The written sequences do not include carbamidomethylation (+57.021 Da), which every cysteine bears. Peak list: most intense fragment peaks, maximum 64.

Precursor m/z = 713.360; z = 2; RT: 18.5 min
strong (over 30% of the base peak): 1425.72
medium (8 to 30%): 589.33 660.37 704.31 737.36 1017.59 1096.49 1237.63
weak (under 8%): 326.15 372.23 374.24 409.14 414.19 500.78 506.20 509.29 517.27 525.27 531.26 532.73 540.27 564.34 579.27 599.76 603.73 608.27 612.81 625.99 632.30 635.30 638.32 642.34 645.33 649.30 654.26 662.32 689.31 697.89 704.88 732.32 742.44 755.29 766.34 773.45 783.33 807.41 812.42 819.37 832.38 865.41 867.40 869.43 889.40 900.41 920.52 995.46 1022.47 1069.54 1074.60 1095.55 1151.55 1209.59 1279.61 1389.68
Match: STM(+31.99)GPFIASQQVK
Match probability: 0.90
Mods: dioxidation on M3 | Formula: C61H100N16O21S | Matched intensity: 28% | Cleavages seen: 9 of 12 | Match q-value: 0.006 | Protein: Proteasome subunit beta (AM587_10002159, W2HU14) | Residues: 102-114 | Stretches of unproven order: S1-T2, S9-Q10, Q11-V12
Peak annotations:
mz,ion
374.24,y3
409.14,b4
500.78,y9-NH3^2+
509.29,y9^2+
589.33,y5
660.37,y6
766.34,b7
773.45,y7
819.37,b8-H2O
920.52,y8
1017.59,y9
1074.60,y10
1237.63,y11
1279.61,b12

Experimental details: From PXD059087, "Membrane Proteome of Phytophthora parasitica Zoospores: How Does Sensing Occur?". The sample material stems from Phytophthora nicotianae. The protease here was trypsin. Spectrometer: timsTOF Pro.